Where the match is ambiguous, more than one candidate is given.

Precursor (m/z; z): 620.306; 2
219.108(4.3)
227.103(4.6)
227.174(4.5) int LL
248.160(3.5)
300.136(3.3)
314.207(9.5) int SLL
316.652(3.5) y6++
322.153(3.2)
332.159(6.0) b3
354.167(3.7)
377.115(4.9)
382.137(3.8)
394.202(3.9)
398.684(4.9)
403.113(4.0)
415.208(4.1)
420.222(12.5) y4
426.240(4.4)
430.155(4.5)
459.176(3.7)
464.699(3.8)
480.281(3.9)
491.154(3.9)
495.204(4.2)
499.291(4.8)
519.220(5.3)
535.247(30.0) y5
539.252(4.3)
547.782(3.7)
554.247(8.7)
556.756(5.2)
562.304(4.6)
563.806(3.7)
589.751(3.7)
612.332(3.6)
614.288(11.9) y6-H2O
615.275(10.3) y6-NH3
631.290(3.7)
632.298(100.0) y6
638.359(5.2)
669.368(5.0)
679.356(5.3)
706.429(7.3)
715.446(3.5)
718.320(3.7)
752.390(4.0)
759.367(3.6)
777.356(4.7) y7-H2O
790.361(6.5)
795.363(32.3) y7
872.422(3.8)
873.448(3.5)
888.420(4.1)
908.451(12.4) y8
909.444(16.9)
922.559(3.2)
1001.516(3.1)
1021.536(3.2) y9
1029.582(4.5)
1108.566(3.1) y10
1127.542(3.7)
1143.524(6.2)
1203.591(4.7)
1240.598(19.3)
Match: MSLLYPN(+0.98)STGR
How sure: confident, 99%
Mods: deamidation on N7 | Monoisotopic mass: 1238.5965 Da | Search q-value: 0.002 | Organism: Mus musculus

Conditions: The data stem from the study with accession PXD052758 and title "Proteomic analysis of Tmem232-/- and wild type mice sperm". The origin of the sample is Mus musculus. Experimental condition: material: sperm from caudal epididymis; time: 8 weeks old; multiplexed genotypes: Tmem232 knockout and wild type. The proteins underwent trypsin digestion. Mass spectrometer used: timsTOF Pro. The peak lists were processed by MaxQuant, which moves fragments of known charge to their 1+ m/z.